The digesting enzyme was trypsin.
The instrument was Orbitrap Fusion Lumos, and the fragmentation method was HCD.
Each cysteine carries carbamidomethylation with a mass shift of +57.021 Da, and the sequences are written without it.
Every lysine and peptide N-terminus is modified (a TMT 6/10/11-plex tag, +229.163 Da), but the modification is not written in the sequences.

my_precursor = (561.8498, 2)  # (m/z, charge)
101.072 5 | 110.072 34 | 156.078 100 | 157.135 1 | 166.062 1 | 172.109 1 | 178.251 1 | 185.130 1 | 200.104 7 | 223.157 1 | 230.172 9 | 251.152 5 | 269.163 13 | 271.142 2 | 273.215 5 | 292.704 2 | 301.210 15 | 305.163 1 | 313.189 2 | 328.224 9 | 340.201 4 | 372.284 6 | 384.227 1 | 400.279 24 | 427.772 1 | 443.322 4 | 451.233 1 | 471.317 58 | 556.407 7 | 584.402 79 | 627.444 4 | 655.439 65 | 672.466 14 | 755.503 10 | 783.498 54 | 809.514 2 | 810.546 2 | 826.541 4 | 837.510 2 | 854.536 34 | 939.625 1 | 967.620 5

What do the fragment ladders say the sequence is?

At charge 2+, a precursor m/z of 561.8498 gives a neutral mass of 1121.685 Da.

In the y series, reading runs from the C-terminus and begins at water plus a proton (19.018):
y1 156.078: +137.060 = H
y2 269.163: +113.085 = L/I
y3 340.201: +71.038 = A
Step from the last y ion to MH+: 782.49 = a gap that this step does not resolve

Start at 1.007 (a proton) and follow the b series from the N-terminus:
b1 301.210: +300.203 = A with the terminal +229.16
b2 400.279: +99.069 = V
b3 471.317: +71.038 = A
b4 584.402: +113.085 = L/I
b5 655.439: +71.037 = A
b6 783.498: +128.059 = Q
b7 854.536: +71.038 = A
b8 967.620: +113.084 = L/I
Interval from the last b ion to the full peptide (MH+ less H2O): 137.06 = H

Result: AVALAQALH, 1121.676 Da (calculated). The mass differences alone cannot distinguish L from I.

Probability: 0.99
Peak labels: 101.072 -> immonium Q; 110.072 -> immonium H; 156.078 -> y1+; 157.135 -> AL-CO internal; 172.109 -> AQ-CO internal; 185.130 -> AL internal; 200.104 -> AQ internal; 230.172 -> cleaved tag; 251.152 -> y2-H2O+; 269.163 -> y2+; 271.142 -> AQA internal; 273.215 -> a1+; 301.210 -> b1+; 313.189 -> LAQ internal; 340.201 -> y3+; 372.284 -> a2+; 384.227 -> ALAQ internal; 400.279 -> b2+; 443.322 -> a3+; 451.233 -> y4-NH3+; 471.317 -> b3+; 556.407 -> a4+; 584.402 -> b4+; 627.444 -> a5+; 655.439 -> b5+; 755.503 -> a6+; 783.498 -> b6+; 826.541 -> a7+; 837.510 -> b7-NH3+; 854.536 -> b7+; 939.625 -> a8+; 967.620 -> b8+